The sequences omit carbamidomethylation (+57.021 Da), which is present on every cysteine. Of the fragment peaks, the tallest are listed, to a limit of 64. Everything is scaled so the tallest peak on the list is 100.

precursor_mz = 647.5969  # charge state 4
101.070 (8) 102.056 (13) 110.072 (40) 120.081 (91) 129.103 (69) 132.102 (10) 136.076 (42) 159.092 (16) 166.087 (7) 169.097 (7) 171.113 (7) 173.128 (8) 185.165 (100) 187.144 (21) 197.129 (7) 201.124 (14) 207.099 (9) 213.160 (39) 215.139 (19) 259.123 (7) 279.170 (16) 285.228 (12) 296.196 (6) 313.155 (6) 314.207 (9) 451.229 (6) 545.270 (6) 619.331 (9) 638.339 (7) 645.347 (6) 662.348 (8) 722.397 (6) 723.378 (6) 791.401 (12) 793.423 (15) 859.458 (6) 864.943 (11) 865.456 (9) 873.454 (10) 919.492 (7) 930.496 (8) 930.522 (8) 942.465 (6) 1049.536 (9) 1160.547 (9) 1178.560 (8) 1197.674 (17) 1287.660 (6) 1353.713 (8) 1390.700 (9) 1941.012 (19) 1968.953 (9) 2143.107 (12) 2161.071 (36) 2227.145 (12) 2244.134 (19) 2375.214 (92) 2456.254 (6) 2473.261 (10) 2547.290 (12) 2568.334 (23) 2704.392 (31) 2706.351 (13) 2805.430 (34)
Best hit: LVTLASHHPADFTPAVHASLDKFL
Reliability: about even
Lower-ranked matches: LVTLASHHPADFTPAVHASLDKFI - about even
Neutral mass: 2586.358 Da
Matched peaks for the first candidate: y(1) (132.10); y(2) (279.17); y(6) (722.40); y(8) (930.50); y(11) (1197.67); y(16)^2+ (864.94); y(20) (2161.07); y(22) (2375.21); b(2) (213.16); b(3) (314.21); b(12)^2+ (645.35); b(13) (1390.70); b(23) (2456.25); y(20)-18 (2143.11); b(3)-18 (296.20); a(2) (185.17); PA internal (169.10); AV internal (171.11); VT-28 internal (173.13); TL-28 internal (187.14); TL-18 internal (197.13); VT internal (201.12); TL internal (215.14); H immonium (110.07); F immonium (120.08)

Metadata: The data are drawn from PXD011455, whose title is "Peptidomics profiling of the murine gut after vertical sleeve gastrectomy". This sample is of Mus musculus origin. Experimental condition: extract: 80% acetonitrile supernatant, HLB solid phase extraction, reduced and alkylated peptides. No protease was used to prepare these peptides. Which instrument? Q Exactive.